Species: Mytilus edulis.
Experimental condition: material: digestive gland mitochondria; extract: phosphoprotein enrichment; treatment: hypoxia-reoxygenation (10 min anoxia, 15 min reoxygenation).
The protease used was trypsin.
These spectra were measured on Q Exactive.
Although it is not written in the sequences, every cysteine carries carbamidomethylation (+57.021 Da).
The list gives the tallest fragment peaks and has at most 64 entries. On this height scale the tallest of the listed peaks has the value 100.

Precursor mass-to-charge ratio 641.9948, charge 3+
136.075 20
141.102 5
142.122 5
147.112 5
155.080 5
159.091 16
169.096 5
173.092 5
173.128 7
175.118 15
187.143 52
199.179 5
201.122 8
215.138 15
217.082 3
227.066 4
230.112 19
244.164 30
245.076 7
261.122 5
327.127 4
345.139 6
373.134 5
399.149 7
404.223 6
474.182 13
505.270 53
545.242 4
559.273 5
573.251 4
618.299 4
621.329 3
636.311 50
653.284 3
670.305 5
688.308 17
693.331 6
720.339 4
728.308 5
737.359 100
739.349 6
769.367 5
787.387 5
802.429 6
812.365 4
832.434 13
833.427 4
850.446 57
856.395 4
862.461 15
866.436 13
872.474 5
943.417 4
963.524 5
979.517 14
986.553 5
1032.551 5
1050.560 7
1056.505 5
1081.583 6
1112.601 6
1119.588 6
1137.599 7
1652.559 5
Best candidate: TITQDEVSSLLTMTQTR (99%)
Theoretical neutral mass: 1922.9619 Da | Bond coverage: 12 of 16 | From protein: Transmembrane protein 214 (MEDL_34575, A0A8S3SJX2) | Residues: 110-126 | Organism: Mytilus edulis | Observed mass: 1922.963 Da | Stretches of unproven order: T1-I2, T3-D5, Q15-T16
Fragment matches: 173.128 (int SL-CO), 175.118 (y1), 187.143 (a2), 201.122 (int SL), 215.138 (b2), 217.082 (int DE-CO), 227.066 (int DE-H2O), 230.112 (int TQ), 245.076 (int DE), 327.127 (int TQD-H2O), 345.139 (int TQD), 373.134 (int QDE), 404.223 (y3), 474.182 (int TQDE), 505.270 (y4), 559.273 (b5), 618.299 (y5-H2O), 636.311 (y5), 670.305 (b6-H2O), 688.308 (b6), 720.339 (y6-NH3), 737.359 (y6), 769.367 (b7-H2O), 787.387 (b7), 832.434 (y7-H2O), 833.427 (y7-NH3), 850.446 (y7), 856.395 (b8-H2O), 963.524 (y8), 1032.551 (y9-H2O), 1050.560 (y9), 1056.505 (b10-H2O), 1119.588 (y10-H2O), 1137.599 (y10)